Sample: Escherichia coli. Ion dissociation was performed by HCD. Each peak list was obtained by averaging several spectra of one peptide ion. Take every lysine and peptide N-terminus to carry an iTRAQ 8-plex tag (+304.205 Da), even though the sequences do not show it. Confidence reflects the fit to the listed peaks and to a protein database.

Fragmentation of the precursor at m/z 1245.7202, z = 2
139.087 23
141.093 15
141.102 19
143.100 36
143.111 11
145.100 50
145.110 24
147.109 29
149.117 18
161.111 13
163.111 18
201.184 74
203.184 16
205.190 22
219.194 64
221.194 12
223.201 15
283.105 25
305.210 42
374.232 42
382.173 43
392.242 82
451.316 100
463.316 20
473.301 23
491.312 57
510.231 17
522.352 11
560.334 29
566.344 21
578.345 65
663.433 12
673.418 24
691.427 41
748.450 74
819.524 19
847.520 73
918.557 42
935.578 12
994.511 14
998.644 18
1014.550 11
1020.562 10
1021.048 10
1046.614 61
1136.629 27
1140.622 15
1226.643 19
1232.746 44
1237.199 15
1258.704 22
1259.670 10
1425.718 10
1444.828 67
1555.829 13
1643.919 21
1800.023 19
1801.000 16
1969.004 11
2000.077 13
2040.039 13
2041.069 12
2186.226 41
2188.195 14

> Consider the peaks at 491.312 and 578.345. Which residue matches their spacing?
The observed gap, 87.033, agrees with the residue mass of serine (S), 87.032.

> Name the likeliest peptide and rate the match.
SVSLGVAQPDAYKDK
Match confidence: 99%
Lower-ranked matches: n/a

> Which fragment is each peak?
305.21 [intact tag], 392.24 [b1], 451.32 [y1], 463.32 [a2], 473.30 [b2-H2O], 491.31 [b2], 560.33 [b3-H2O], 566.34 [y2], 578.35 [b3], 663.43 [a4], 673.42 [b4-H2O], 691.43 [b4], 748.45 [b5], 819.52 [a6], 847.52 [b6], 918.56 [b7], 994.51 [internal PDAYKD], 998.64 [y3], 1020.56 [b14^2], 1021.05 [b14^2 isotope], 1046.61 [b8], 1232.75 [y5], 1237.20 [p-NH3^2], 1258.70 [b10], 1444.83 [y7], 1643.92 [y9], 1800.02 [y11], 1801.00 [y11 isotope]

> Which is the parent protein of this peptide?
Uncharacterized protein YggE (yggE, P0ADS6), residues 142 to 156.

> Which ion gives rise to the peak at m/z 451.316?
The peak at m/z 451.316 is y1: the last residue (K), charge 1+.